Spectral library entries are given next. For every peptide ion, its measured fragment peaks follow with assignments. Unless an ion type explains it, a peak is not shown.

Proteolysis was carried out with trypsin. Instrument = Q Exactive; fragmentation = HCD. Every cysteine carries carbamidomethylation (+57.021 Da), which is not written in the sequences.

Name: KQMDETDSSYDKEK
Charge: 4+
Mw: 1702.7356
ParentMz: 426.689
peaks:
(129.102 1000) = y1-H2O
(147.112 729) = y1
(428.703 569) = y7 2+
(486.216 561) = y8 2+
(136.075 480) = imm(Y)
(503.222 386) = b4
(130.086 305) = y1-NH3
(769.362 305) = y6
(856.396 269) = y7
(385.185 257) = y6 2+
(519.272 242) = y4
(682.338 234) = y5
(632.267 231) = b5
Confidence: confident

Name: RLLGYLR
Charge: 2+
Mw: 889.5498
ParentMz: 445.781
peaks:
(86.097 1000) = imm(L/I)
(175.118 590) = y1
(136.075 559) = imm(Y)
(437.267 505) = precursor-NH3 2+
(603.358 163) = b5
(158.092 151) = y1-NH3
(734.455 120) = y6
(621.368 106) = y5
(716.438 103) = b6
(112.087 93) = imm(R-NH3)
(157.108 93) = y1-H2O
Confidence: confident

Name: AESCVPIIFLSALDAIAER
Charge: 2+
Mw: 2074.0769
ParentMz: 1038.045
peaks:
(1528.866 1000) = y14
(1205.646 279) = y11
(945.495 164) = y9
(1318.729 139) = y12
(1058.580 133) = y10
(547.215 118) = b5
(519.220 103) = a5
(448.147 95) = b4
(559.318 93) = y5
(430.135 82) = b4-H2O
(858.467 80) = y8
(201.086 77) = b2
(375.198 59) = y3
(787.426 55) = y7
(175.118 53) = y1
(347.136 52) = int(SCV)
(211.143 52) = int(PI)
(764.938 51) = y14 2+
(288.117 50) = b3
(248.069 50) = int(SC)
(674.344 47) = y6
(324.226 46) = int(PII)
(529.205 43) = b5-H2O
(183.148 39) = int(PI-CO)
Confidence: confident